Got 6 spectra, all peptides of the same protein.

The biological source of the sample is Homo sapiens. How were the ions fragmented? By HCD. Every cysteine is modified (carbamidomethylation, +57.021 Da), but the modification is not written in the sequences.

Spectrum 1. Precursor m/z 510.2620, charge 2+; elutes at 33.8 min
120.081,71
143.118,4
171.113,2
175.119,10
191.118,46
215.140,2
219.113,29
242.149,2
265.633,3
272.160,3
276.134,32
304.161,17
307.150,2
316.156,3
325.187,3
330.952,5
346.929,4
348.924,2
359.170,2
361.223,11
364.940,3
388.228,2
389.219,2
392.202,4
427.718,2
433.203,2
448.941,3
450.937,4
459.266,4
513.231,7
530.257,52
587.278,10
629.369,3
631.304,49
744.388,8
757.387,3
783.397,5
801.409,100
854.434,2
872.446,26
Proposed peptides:
1) FAGLTPEER (prob. 0.99)
Annotation: imm(F) 120.081, int. GL-28 143.118, int. GL 171.113, y1 175.119, a2 191.118, int. LT 215.140, b2 219.113, int. AGL 242.149, y4^2 265.633, int. GLT 272.160, b3 276.134, y2 304.161, y5-18^2 307.150, y5^2 316.156, a4 361.223, b4 389.219, y7-18^2 392.202, y8-18^2 427.718, y3 433.203, y4-17 513.231, y4 530.257, y5 631.304, y6 744.388, y7-18 783.397, y7 801.409, y8-18 854.434, y8 872.446

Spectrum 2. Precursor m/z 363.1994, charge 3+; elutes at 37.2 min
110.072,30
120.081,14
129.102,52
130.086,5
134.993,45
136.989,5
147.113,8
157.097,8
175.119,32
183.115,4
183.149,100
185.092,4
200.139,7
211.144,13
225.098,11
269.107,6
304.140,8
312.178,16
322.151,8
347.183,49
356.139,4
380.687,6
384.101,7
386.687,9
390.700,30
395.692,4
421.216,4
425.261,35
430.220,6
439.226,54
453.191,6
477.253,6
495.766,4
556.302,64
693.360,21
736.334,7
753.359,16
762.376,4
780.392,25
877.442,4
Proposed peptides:
1) PIPSHMIHR (prob. 0.99)
Annotation: imm(H) 110.072, int. PS-28 157.097, y1 175.119, a2 183.149, int. PS 185.092, b2 211.144, int. SH 225.098, int. HM 269.107, int. PSH-18 304.140, y2 312.178, int. PSH 322.151, y5^2 347.183, int. SHM 356.139, y6^2 390.700, y3 425.261, y7-18^2 430.220, y7^2 439.226, int. PSHM 453.191, y8^2 495.766, y4 556.302, y5 693.360, y6-18 762.376, y6 780.392, y7 877.442

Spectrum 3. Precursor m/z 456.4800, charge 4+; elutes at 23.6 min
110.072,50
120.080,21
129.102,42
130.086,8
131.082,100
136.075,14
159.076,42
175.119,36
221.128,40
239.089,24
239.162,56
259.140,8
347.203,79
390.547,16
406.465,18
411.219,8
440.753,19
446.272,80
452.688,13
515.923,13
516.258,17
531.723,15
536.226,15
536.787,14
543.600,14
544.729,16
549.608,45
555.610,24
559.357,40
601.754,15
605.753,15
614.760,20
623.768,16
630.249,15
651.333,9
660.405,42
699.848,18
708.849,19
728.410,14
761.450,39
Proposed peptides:
1) SATFDHEHHTTIVATR (prob. 0.90)
Annotation: imm(H) 110.072, imm(F) 120.080, a2 131.082, b2 159.076, y1 175.119, y2-17 259.140, y3 347.203, y8-18^2 440.753, y4 446.272, b9^2 531.723, y14^3 555.610, y5 559.357, b11-18^2 623.768, y11^2 651.333, y6 660.405, y12-18^2 699.848, y12^2 708.849, y7 761.450

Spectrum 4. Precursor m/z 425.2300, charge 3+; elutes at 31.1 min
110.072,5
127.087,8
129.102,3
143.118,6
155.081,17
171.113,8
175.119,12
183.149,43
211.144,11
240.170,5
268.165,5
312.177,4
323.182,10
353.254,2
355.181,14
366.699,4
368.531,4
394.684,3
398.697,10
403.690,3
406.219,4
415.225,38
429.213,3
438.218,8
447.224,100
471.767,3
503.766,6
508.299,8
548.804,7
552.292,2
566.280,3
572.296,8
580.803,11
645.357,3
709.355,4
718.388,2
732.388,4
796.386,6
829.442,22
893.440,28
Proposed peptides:
1) LGPIPSHM[+15.9949]IHR (prob. 0.90)
Annotation: imm(H) 110.072, int. GP-28 127.087, a2 143.118, int. GP 155.081, b2 171.113, y1 175.119, int. PI-28 183.149, int. PI 211.144, a3 240.170, b3 268.165, y2 312.177, y5-64^2 323.182, y5^2 355.181, y6-64^2 366.699, y9^3 368.531, y6^2 398.697, y7-64^2 415.225, y7-18^2 438.218, y7^2 447.224, y8-64^2 471.767, y8^2 503.766, y4-64 508.299, y10-64^2 548.804, y9^2 552.292, y4 572.296, y10^2 580.803, y5-64 645.357, y5 709.355, y6-64 732.388, y6 796.386, y7-64 829.442, y7 893.440

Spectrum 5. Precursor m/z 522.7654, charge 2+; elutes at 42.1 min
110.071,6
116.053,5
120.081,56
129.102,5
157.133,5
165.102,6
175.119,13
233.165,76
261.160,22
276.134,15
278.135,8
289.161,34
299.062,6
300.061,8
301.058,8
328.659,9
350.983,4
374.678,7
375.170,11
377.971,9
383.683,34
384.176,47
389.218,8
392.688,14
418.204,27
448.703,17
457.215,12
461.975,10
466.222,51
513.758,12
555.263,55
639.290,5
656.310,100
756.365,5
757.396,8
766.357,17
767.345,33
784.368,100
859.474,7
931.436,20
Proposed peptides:
1) LFQTHENR (prob. 0.99)
Annotation: imm(H) 110.071, imm(F) 120.081, y1 175.119, a2 233.165, b2 261.160, int. FQ 276.134, y4^2 278.135, y2 289.161, y5^2 328.659, y6-18^2 383.683, y6-17^2 384.176, b3 389.218, y6^2 392.688, y3 418.204, y7-18^2 457.215, y7^2 466.222, p-18^2 513.758, y4 555.263, y5-17 639.290, y5 656.310, b6 756.365, y6-18 766.357, y6-17 767.345, y6 784.368, y7 931.436

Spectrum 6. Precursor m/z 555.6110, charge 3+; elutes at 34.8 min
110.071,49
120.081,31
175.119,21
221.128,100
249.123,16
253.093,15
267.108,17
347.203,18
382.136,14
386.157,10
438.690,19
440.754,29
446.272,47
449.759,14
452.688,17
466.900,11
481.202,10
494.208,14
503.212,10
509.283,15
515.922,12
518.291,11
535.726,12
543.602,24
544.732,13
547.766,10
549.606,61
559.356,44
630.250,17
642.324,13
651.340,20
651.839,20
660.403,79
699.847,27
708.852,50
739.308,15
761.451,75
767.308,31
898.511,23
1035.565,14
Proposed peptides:
1) TFDHEHHTTIVATR (prob. 0.99)
Annotation: imm(H) 110.071, imm(F) 120.081, y1 175.119, a2 221.128, b2 249.123, int. DH 253.093, int. HE 267.108, y3 347.203, int. DHE 382.136, y8-18^2 440.754, y4 446.272, y8^2 449.759, b7^2 452.688, b8-18^2 494.208, b8^2 503.212, y9-18^2 509.283, y9^2 518.291, b9-18^2 544.732, p-18^3 549.606, y5 559.356, b5 630.250, y11^2 651.340, y11^2+i 651.839, y6 660.403, y12-18^2 699.847, y12^2 708.852, y7 761.451, b6 767.308, y8 898.511, y9 1035.565

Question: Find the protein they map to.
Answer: Dual specificity protein kinase CLK3 (CLK3, P49761).

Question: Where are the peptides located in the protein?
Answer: SATFDHEHHTTIVATR (323-338), TFDHEHHTTIVATR (325-338), LFQTHENR (373-380), LGPIPSHMIHR (390-400), PIPSHMIHR (392-400), FAGLTPEER (472-480).

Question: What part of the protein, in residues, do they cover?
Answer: The sequence coverage is 44 of 490 residues, equal to 9%.